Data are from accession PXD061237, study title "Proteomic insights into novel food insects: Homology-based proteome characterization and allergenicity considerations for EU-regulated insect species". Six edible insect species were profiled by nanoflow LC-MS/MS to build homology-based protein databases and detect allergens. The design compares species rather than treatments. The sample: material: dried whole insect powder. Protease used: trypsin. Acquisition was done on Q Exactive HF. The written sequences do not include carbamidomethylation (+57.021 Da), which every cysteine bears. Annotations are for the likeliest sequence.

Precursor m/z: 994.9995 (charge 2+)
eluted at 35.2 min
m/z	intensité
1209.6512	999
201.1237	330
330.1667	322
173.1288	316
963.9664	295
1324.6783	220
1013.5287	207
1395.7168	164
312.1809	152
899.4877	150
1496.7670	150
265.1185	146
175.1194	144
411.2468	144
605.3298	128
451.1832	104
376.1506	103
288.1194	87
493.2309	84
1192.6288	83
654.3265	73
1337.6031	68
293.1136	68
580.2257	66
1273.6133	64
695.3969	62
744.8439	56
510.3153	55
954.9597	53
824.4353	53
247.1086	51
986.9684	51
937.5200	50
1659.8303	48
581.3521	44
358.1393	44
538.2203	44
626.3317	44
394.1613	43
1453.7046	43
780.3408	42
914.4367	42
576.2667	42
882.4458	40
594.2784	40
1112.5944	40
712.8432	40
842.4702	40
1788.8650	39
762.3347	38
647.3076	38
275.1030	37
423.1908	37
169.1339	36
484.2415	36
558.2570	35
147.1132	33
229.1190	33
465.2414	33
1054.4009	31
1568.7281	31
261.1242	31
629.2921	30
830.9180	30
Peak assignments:
- y1 +R, 175.1194
- y2 +H, 312.1809
- y3 +V, 411.2468
- y4 +V, 510.3153
- y5 +A, 581.3521
- y6 +N, 695.3969
- y7 +F, 842.4702
- y8 +G, 899.4877
- y9 +N, 1013.5287
- y10 +V, 1112.5944
- y11 +P, 1209.6512
- y11++, 605.3298
- y12 +D, 1324.6783
- y13 +A, 1395.7168
- y14 +T, 1496.7670
- y15 +Y, 1659.8303
- y16 +E, 1788.8650
- b2 +TV, 201.1237
- b3 +E, 330.1667
- b4 +Y, 493.2309
- b5 +T, 594.2784
- b7 +AD, 780.3408
- y11-NH3, 1192.6288
- y12-NH3++, 654.3265
- b5-H2O, 576.2667
- b6-H2O, 647.3076
- b7-H2O, 762.3347
- a2, 173.1288
- internal VE, 229.1190
- internal YT-H2O, 247.1086
- internal YT, 265.1185
- internal EY-H2O, 275.1030
- internal TAD, 288.1194
- internal EY, 293.1136
- internal EYT-H2O, 376.1506
- internal EYT, 394.1613
- internal YTAD, 451.1832
First choice: TVEYTADPVNGFNAVVHR
Estimated confidence: almost certain, 99%
PTMs: none | Calculated monoisotopic mass: 1987.9752 Da | Matched intensity: 77% | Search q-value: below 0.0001 | Order not shown by the fragments: T1-V2